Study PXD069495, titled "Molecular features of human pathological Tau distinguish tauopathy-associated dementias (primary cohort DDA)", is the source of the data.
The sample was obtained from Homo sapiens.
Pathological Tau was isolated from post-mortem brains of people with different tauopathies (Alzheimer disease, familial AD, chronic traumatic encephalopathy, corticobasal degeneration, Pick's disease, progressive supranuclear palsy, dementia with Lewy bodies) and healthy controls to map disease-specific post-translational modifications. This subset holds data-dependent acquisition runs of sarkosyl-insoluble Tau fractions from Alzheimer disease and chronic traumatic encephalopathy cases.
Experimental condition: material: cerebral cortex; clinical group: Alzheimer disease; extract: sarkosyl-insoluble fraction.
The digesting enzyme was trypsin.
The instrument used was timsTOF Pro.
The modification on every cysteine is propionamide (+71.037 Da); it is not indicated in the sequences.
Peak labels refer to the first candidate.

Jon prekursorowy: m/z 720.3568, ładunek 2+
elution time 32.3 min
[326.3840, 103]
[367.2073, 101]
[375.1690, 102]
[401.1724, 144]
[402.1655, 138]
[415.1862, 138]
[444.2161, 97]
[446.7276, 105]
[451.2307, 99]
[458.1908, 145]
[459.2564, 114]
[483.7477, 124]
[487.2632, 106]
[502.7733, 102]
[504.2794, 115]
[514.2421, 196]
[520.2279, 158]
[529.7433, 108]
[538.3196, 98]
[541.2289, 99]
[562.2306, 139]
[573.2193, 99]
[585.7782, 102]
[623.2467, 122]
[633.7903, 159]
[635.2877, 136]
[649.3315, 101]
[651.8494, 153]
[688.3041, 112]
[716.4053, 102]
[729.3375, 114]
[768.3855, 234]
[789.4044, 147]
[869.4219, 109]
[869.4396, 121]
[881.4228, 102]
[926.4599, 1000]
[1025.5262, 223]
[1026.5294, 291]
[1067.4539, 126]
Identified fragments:
* 768.39 = y7
* 869.44 = y8
* 926.46 = y9
* 1025.53 = y10
* 415.19 = b4
* 514.24 = b5
* 729.34 = b8
Top hit: LDGEVGTGQYATTK
Chance of being right: 0.90
Theoretical neutral mass: 1438.6940 Da
Precursor mass error: +3.5 ppm
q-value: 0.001
Protein: Band 4.1-like protein 3 (EPB41L3, Q9Y2J2)
Organism: Homo sapiens
Order taken from the database: L1-E4, Q9-K14